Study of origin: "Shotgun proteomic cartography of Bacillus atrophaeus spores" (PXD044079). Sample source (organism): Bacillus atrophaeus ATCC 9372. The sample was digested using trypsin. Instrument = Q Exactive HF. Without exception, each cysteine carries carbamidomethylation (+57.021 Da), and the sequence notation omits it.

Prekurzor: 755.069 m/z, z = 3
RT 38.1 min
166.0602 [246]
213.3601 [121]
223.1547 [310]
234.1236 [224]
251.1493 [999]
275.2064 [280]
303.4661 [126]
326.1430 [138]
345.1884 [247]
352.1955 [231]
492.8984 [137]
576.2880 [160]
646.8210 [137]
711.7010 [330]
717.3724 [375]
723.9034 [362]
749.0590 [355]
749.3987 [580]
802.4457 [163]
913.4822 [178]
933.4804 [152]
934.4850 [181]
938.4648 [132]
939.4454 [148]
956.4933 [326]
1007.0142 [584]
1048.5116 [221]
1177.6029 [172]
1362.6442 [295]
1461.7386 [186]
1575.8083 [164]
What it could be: {"IHTSHILVADKDTAEEVEKK": 0.90}
Mods: none | Theoretical neutral mass: 2262.1856 Da | Explained intensity: 66% | Source protein: Foldase protein PrsA (prsA, A0ABM5LUI5) | Protein positions: 137-156
Ion assignments: y2 = 275.2064; y8 = 933.4804; y9 = 1048.5116; y13 = 1461.7386; y17(2+) = 956.4933; y18(2+) = 1007.0142; y19(3+) = 717.3724; b2 = 251.1493; b3 = 352.1955; b5 = 576.2880; b6(2+) = 345.1884; b7 = 802.4457; a2 = 223.1547; prec-H2O(3+) = 749.0590; prec-NH3(3+) = 749.3987; internal-HTS = 326.1430; y8 isotope = 934.4850